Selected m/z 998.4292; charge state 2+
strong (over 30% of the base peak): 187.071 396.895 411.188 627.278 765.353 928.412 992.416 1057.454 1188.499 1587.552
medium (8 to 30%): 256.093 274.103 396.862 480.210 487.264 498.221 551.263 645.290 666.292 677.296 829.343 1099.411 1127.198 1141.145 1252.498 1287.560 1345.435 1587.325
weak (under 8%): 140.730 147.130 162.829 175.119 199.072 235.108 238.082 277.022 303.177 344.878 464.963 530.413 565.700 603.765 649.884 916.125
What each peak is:
y1 175.119
y2 303.177
y4 551.263
y5 666.292
y6 829.343
y7 992.416
y9 1252.498
b4 411.188
b5 498.221
b6 645.290
y4-CH4SO 487.264
y6-CH4SO 765.353
y7-CH4SO 928.412
y8-CH4SO 1057.454
y9-CH4SO 1188.499
b5-H2O 480.210
b6-H2O 627.278
internal GES-H2O 256.093
internal GES 274.103
Peptide candidates: {"[Gln->pyro-Glu]-QIGESFVMEYYDTM[Oxidation]QR": "99%"}
Chemical formula: C87H126N20O30S2 | Bonds covered: 10 of 15 | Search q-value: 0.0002 | Source protein: Nuclear transport factor 2 (Q15ES0) | Protein's organism: Schistosoma mansoni

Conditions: Taxonomy: Schistosoma mansoni. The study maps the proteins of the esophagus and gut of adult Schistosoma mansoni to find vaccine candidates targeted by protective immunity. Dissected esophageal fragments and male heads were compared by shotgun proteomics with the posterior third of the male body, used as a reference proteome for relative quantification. Conditions of this sample: material: esophageal fragment; time: adult, 45 days after mouse infection. Protein cleavage by trypsin.